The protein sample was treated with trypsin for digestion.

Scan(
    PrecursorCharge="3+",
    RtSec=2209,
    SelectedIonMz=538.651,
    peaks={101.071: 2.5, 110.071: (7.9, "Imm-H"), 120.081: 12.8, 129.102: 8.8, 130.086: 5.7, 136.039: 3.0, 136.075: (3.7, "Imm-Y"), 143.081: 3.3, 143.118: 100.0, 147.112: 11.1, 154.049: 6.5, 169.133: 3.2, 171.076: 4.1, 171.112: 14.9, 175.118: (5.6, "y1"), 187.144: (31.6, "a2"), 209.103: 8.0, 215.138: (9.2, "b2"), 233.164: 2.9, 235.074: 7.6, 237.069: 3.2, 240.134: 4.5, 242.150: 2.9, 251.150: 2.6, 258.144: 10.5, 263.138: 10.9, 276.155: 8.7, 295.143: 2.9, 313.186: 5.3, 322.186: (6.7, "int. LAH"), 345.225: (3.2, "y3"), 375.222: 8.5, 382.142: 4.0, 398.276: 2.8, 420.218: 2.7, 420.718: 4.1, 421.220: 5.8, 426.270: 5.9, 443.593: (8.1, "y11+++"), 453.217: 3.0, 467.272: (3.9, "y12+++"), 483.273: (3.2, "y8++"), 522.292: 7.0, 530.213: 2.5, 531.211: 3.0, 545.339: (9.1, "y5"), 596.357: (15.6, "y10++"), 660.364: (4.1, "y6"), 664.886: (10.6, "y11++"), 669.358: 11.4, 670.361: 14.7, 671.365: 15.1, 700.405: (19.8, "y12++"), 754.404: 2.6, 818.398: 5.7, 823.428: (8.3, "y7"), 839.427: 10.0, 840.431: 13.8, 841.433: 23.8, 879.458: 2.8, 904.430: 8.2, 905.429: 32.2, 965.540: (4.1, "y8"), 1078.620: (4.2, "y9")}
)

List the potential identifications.
TLAHLLK(+14.02)YDSILGR [90%]